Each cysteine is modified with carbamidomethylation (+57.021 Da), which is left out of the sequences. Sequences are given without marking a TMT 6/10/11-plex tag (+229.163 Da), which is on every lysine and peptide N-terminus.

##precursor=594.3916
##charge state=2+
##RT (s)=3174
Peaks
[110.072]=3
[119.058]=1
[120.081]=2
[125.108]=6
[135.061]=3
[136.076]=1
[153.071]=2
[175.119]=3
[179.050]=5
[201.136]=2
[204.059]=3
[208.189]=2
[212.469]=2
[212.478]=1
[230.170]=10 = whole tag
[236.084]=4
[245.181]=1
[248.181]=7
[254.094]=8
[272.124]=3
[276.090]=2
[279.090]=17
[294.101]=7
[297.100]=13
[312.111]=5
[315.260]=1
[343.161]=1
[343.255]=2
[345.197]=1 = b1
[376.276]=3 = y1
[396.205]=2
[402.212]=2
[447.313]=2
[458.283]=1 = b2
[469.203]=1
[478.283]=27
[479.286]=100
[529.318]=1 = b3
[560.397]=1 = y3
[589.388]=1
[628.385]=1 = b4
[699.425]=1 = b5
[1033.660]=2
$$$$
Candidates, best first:
  DLAVAIK	0.80
  LDVAALK	0.10
More than one sequence is compatible with the scan.
Neutral mass: 1186.769 Da

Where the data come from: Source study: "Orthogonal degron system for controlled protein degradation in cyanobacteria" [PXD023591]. organism=Synechococcus elongatus PCC 7942 = FACHB-805. Sample conditions: strain: PCC 7942; method: TMT labelling, nanoLC-MS/MS Q Exactive HF-X, HCD DDA; mixed conditions: uninduced, 2 h induced, 4 h induced degron system (3 replicates each). Enzymatic digestion was performed using trypsin.